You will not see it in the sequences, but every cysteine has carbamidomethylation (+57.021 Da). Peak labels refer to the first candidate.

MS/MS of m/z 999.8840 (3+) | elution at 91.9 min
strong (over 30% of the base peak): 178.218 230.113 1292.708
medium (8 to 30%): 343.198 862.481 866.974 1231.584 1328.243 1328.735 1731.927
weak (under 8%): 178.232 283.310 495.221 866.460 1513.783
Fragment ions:
1731.93 → y16
866.46 → y16++
1292.71 → y25++
1328.24 → y26++
230.11 → b2
343.20 → b3
1328.74 → y26++ iso1
Call: TQIAPGSQTVLGIGPGPADLIDK[GG]VTGHLK
Conf.: low

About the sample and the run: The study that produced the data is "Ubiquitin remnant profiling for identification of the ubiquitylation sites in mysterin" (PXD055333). The sample was sourced from Homo sapiens. HEK293T lysates trypsin-digested; K-ε-GG ubiquitin remnant peptides enriched (PTMScan kit); EASY-nLC 1200 C18 120-min gradient; Orbitrap Fusion Lumos DDA, HCD 30%. Conditions of this sample: strain: HEK293T; material: cells; genotype: mysterin wild type overexpression; extract: K-ε-GG ubiquitin remnant peptide enrichment. Peptides were generated by digestion with trypsin. Fragment spectra were generated by HCD and measured on Orbitrap Fusion Lumos.